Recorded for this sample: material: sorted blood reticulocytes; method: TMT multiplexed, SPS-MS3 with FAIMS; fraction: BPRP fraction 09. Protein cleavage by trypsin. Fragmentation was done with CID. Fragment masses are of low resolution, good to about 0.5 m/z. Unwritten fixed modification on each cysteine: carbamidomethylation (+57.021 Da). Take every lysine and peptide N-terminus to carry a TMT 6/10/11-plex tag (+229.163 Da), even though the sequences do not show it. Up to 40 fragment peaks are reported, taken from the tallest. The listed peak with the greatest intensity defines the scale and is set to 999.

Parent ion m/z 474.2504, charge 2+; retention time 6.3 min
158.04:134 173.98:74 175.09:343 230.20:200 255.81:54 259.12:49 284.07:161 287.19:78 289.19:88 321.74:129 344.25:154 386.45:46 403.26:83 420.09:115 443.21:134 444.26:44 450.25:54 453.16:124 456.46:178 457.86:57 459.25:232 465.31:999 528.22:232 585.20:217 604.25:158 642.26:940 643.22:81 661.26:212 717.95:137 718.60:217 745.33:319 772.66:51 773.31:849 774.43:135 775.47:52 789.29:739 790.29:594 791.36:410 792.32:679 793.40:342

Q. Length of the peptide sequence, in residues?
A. It has 8 residues.

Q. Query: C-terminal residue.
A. Arginine, i.e. R.

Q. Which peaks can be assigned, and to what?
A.
158.04,y1-NH3
175.09,y1
259.12,a1
287.19,b1
344.25,b2
420.09,y4
465.31,prec-H2O++
528.22,b4
585.20,b5
604.25,y6
642.26,b6
661.26,y7
773.31,b7
774.43,b7 13C

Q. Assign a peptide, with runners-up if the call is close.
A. GGPSGGMR
Confidence in the match: 0.99

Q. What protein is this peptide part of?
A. Ras GTPase-activating protein-binding protein 1 (G3bp1, P97855, Mus musculus), residues 434 to 441.